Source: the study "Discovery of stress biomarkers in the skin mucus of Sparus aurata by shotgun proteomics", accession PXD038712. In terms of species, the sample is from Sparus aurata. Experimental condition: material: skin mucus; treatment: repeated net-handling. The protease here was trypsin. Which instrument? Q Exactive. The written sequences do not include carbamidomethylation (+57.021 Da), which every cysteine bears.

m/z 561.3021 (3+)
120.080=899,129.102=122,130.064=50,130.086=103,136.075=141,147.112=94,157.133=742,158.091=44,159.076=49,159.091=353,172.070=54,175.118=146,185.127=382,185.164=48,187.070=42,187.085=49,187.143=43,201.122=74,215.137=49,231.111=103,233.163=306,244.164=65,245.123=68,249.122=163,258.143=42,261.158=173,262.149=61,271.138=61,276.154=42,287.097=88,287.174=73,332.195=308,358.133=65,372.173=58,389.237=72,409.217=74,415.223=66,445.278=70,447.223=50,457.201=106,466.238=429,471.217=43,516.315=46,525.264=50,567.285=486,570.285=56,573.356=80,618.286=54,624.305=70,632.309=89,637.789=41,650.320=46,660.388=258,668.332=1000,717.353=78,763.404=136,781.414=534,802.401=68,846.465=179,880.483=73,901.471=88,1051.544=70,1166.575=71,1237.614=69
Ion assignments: y1 = 175.118, y2 = 262.149, y3 = 409.217, y4 = 466.238, y5 = 567.285, y6 = 668.332, y7 = 781.414, y8 = 880.483, y10 = 1051.544, y11 = 1166.575, y12 = 1237.614, b2 = 185.127, b3 = 332.195, b4 = 445.278, b5 = 516.315, b8 = 802.401, b9 = 901.471, y1-NH3 = 158.091, y2-NH3 = 245.123, y6-H2O = 650.320, y7-H2O = 763.404, a2 = 157.133, internal TG = 159.076, internal GN = 172.070, internal AD = 187.070, internal LT-CO = 187.143, internal LT = 215.137, internal IF-CO = 233.163, internal IF = 261.158, internal GNV = 271.138, internal DGN = 287.097, internal ADGN = 358.133, internal FLAD = 447.223, F immonium = 120.080
Candidate: AIFLADGNVLTTGFSR
Confidence: 99%
Could also be: n/a
Modifications: none | Molecular formula: C76H120N20O23 | Monoisotopic mass: 1680.8835 Da | Intensity explained: 71% | From protein: Coronin (CORO1C, A0A671X2Y6) | Position in protein: 925-940 | Taxon: Sparus aurata | Precursor neutral mass: 1680.884 Da | Order not shown by the fragments: A1-I2, G7-N8